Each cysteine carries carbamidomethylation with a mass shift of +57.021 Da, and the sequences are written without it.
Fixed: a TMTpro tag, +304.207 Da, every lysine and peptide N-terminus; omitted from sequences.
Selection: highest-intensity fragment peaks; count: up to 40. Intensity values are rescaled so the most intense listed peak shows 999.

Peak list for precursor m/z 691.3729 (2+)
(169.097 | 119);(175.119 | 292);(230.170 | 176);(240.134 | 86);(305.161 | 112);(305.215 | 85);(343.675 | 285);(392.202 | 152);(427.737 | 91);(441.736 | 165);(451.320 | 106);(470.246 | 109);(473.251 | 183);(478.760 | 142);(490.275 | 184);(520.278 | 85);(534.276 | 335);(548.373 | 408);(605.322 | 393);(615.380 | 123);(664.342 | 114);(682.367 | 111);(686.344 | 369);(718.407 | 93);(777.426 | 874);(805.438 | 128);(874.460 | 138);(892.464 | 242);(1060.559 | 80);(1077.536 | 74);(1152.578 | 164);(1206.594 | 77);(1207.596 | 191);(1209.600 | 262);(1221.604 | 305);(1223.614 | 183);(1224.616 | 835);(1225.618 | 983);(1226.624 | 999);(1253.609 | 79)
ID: GQDLSSPAFR (very high)
Intensity explained: 30% | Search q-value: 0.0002 | Protein match: Thrombospondin-1 (Thbs1, P35441) | Position in protein: 51-60 | Taxon: Mus musculus | Neutral mass: 1380.731 Da | Stretches of unproven order: G1-D3, P7-A8
Annotated peaks:
(169.097 | 119) (unassigned);(175.119 | 292) (y1);(230.170 | 176) (unassigned);(240.134 | 86) (unassigned);(305.161 | 112) (y2-NH3);(305.215 | 85) (cleaved tag);(343.675 | 285) (unassigned);(392.202 | 152) (unassigned);(427.737 | 91) (unassigned);(441.736 | 165) (unassigned);(451.320 | 106) (unassigned);(470.246 | 109) (unassigned);(473.251 | 183) (y4-NH3);(478.760 | 142) (unassigned);(490.275 | 184) (y4);(520.278 | 85) (unassigned);(534.276 | 335) (unassigned);(548.373 | 408) (unassigned);(605.322 | 393) (b3);(615.380 | 123) (unassigned);(664.342 | 114) (y6);(682.367 | 111) (prec-H2O^2);(686.344 | 369) (unassigned);(718.407 | 93) (b4);(777.426 | 874) (y7);(805.438 | 128) (b5);(874.460 | 138) (b6-H2O);(892.464 | 242) (b6);(1060.559 | 80) (b8);(1077.536 | 74) (unassigned);(1152.578 | 164) (unassigned);(1206.594 | 77) (unassigned);(1207.596 | 191) (unassigned);(1209.600 | 262) (unassigned);(1221.604 | 305) (unassigned);(1223.614 | 183) (unassigned);(1224.616 | 835) (unassigned);(1225.618 | 983) (unassigned);(1226.624 | 999) (unassigned);(1253.609 | 79) (unassigned)

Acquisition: The specimen is from Mus musculus. Experimental condition: material: heart. Digestion was done with trypsin. How were the spectra acquired? On Orbitrap Fusion Lumos, using HCD.